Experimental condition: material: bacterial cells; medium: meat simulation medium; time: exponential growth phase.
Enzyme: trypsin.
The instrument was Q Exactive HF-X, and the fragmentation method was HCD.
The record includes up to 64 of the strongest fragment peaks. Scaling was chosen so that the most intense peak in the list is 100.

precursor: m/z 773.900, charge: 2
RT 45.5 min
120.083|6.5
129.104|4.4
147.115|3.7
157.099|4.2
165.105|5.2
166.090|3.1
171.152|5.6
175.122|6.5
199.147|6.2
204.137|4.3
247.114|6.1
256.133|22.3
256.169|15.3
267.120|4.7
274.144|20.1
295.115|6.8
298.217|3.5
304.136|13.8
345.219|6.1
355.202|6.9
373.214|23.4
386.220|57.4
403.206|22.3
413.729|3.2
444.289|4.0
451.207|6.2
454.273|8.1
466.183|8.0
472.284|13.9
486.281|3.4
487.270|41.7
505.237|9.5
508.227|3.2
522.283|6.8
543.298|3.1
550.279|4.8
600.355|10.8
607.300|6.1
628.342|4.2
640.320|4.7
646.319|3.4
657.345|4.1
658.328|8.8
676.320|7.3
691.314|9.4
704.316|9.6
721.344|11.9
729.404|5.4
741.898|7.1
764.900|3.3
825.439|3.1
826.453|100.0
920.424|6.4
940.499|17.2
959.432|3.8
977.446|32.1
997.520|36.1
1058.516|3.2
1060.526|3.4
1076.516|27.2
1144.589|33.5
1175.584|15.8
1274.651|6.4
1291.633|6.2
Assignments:
175.122  y(1) +R
386.220  y(4) +PGG
487.270  y(5) +T
600.355  y(6) +I
729.404  y(7) +E
826.453  y(8) +P
413.729  y(8)++
940.499  y(9) +N
997.520  y(10) +G
1144.589  y(11) +F
1291.633  y(12) +M[Oxidation]
646.319  y(12)++
157.099  b(2) +VG
256.169  b(3) +V
403.206  b(4) +M[Oxidation]
550.279  b(5) +F
607.300  b(6) +G
721.344  b(7) +N
1060.526  b(10) +PEI
486.281  b(5)-CH4SO
543.298  b(6)-CH4SO
657.345  b(7)-CH4SO
704.316  b(7)-NH3
129.104  a(2)
522.283  a(5)
741.898  precursor-CH4SO++
764.900  precursor-H2O++
247.114  VM[Oxidation] internal
256.133  TPG internal
267.120  M[Oxidation]F-CO internal
295.115  M[Oxidation]F internal
304.136  GVM[Oxidation] internal
451.207  GVM[Oxidation]F internal
466.183  M[Oxidation]FGN internal
120.083  immonium F
Best candidate: VGVM[Oxidation]FGNPEITPGGR, 99%
PTMs: oxidation on M4
Elemental formula: C67H107N19O21S
Calculated mass: 1545.7610 Da
Share of listed intensity explained: 66%
Cleavages seen: 11 of 14
Another precursor seems to contribute: SSVVVVGTQWGDEGK [z=2] - y(1) 147.115, y(2) 204.137, b(3) 274.144, b(4) 373.214, b(5) 472.284, y(6) 691.314, y(8) 920.424, y(9) 977.446, y(10) 1076.516, y(11) 1175.584, y(12) 1274.651